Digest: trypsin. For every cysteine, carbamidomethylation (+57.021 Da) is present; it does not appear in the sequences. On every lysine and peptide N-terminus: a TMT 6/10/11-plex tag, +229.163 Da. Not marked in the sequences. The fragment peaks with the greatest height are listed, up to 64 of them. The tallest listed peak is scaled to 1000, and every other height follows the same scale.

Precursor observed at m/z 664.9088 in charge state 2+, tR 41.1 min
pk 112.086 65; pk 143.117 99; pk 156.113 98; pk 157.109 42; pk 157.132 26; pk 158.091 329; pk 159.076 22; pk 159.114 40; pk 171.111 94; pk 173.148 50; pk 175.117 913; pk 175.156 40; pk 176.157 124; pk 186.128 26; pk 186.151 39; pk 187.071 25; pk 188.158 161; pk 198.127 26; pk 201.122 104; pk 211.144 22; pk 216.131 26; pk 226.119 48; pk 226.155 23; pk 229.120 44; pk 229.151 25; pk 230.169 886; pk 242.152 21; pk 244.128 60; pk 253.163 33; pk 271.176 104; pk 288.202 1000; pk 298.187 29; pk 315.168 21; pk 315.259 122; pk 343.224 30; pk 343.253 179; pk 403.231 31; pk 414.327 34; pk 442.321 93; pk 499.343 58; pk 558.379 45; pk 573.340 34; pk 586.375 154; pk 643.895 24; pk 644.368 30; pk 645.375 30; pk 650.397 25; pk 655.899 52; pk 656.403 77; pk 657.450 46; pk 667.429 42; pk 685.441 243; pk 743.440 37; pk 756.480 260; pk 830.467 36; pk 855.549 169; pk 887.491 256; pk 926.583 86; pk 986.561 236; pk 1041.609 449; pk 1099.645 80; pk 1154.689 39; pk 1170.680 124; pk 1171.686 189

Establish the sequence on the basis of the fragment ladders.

The precursor appears at m/z 664.9088 with charge 2+; its neutral mass is 1327.803 Da.

y ions, from the C-terminus, starting at water plus a proton (19.018):
y1 175.117: +156.099 = R
y2 288.202: +113.085 = L/I
y3 403.231: +115.029 = D
y5 573.340: +170.109 = a gap that fits A + V, or G + L/I (order open)
y6 644.368: +71.028 = A
y7 743.440: +99.072 = V
y8 830.467: +87.027 = S
y9 887.491: +57.024 = G
y10 986.561: +99.070 = V
Final y -> MH+: 342.25 = L/I with the terminal +229.16

b series, N-terminal end first, starting from the mass of a proton (1.007):
b1 343.253: +342.246 = L/I with the terminal +229.16
b2 442.321: +99.068 = V
b3 499.343: +57.022 = G
b4 586.375: +87.032 = S
b5 685.441: +99.066 = V
b6 756.480: +71.039 = A
b7 855.549: +99.069 = V
b8 926.583: +71.034 = A
b9 1041.609: +115.026 = D
b10 1154.689: +113.080 = L/I
MH+ less water exceeds the last b ion by 156.11, corresponding to R

The match is the peptide LVGSVAVADLR. Its calculated mass is 1327.803 Da. The ladders do not distinguish L from I.

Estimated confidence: 0.99
Assignments:
mz,ion
175.117,y1
288.202,y2
403.231,y3
573.340,y5
644.368,y6
743.440,y7
830.467,y8
887.491,y9
986.561,y10
343.253,b1
442.321,b2
499.343,b3
586.375,b4
685.441,b5
756.480,b6
855.549,b7
926.583,b8
1041.609,b9
1154.689,b10
157.109,y1-18
158.091,y1-17
271.176,y2-17
667.429,b5-18
315.259,a1
414.327,a2
558.379,a4
657.450,a5
655.899,p-18^2+
143.117,int. VA-28
159.076,int. AD-28
171.111,int. VA
187.071,int. AD
226.119,int. VGS-18
244.128,int. VGS
112.086,imm R-17
230.169,cleaved tag
656.403,p-18^2+ isotope